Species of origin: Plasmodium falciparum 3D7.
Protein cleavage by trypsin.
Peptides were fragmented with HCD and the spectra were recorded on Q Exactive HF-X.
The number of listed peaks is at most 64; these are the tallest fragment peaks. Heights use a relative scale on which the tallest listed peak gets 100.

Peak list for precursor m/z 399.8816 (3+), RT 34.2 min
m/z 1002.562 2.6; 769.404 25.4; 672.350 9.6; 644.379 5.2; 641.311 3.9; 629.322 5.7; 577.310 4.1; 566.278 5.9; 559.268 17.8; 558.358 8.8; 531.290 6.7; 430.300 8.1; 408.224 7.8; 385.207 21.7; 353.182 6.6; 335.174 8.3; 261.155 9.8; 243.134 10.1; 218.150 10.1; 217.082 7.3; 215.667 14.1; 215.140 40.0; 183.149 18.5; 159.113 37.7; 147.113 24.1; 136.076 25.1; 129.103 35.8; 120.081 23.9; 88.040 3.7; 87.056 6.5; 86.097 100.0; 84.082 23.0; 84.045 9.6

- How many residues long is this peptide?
  11 residues in total.

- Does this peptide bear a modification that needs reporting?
  Negative.

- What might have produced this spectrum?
  LESVPISHMGK - confident, 99%

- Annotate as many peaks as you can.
  y1 = 147.113, y3 = 335.174, y5 = 559.268, y6 = 672.350, y7 = 769.404, y7++ = 385.207, b2 = 243.134, y1-H2O = 129.103, a2 = 215.140, int(ES) = 217.082, int(PISHM) = 566.278, imm E-H2O = 84.045, imm K-NH3 = 84.082, imm L/I = 86.097

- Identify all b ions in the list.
  b2.

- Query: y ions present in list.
  y1, y3, y5, y6 and y7.

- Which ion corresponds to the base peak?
  m/z 86.097 is imm L/I: the immonium ion of leucine or isoleucine.

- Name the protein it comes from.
  26S proteasome regulatory subunit 4 homolog (PF3D7_1008400, Q8IJW0), residues 34 to 44.